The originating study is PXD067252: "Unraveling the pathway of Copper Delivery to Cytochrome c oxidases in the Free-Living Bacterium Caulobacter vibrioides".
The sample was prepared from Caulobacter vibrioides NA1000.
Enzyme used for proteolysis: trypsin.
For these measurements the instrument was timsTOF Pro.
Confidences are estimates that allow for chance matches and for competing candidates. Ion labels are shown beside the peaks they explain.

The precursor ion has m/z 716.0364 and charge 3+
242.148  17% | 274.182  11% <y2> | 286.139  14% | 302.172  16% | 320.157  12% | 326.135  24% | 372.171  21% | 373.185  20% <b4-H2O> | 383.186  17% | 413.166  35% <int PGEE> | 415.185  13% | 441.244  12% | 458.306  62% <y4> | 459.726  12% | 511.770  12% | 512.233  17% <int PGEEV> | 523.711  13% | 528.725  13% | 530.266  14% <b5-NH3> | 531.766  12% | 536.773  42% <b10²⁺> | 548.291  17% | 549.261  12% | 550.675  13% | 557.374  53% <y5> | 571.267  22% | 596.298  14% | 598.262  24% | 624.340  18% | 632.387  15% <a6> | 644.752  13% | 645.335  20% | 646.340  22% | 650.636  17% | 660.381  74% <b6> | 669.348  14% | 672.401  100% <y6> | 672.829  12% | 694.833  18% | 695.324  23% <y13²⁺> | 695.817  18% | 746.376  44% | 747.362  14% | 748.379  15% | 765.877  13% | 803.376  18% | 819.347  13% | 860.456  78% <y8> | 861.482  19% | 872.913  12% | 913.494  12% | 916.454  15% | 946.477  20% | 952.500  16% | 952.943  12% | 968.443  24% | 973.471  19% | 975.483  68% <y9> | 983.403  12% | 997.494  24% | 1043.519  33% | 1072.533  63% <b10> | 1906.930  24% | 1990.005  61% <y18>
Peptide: GVSFRIPGEEVDGMDVIAVR
Probability: 0.99
Other contenders: none in contention
Elemental formula: C93H152N26O30S | Calculated mass: 2145.0888 Da | Intensity explained: 47% | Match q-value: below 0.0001 | Species: Caulobacter vibrioides | Measured neutral mass: 2145.087 Da